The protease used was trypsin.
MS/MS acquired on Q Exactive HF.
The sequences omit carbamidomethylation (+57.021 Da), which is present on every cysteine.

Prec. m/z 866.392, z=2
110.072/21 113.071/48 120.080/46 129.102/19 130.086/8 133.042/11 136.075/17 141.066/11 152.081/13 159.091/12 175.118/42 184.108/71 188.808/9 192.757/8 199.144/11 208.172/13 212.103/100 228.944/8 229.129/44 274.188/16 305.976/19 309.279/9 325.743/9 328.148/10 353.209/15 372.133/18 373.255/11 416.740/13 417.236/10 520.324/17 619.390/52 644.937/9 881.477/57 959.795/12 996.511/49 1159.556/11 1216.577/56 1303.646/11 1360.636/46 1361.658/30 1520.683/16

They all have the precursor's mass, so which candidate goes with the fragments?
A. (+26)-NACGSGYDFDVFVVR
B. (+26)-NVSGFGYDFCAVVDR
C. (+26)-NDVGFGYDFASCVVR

A: (+26)-NACGSGYDFDVFVVR.

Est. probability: 85%
Interpreted peaks:
- a1, 113.07
- F immonium, 120.08
- C(cam) immonium, 133.04
- Y immonium, 136.08
- b1, 141.07
- y1, 175.12
- a2, 184.11
- VV internal, 199.14
- b2, 212.10
- y2, 274.19
- b3, 372.13
- y3, 373.26
- y4, 520.32
- y5, 619.39
- y7, 881.48
- y8, 996.51
- y9, 1159.56
- y10, 1216.58
- y11, 1303.65
- y12, 1360.64
- y13, 1520.68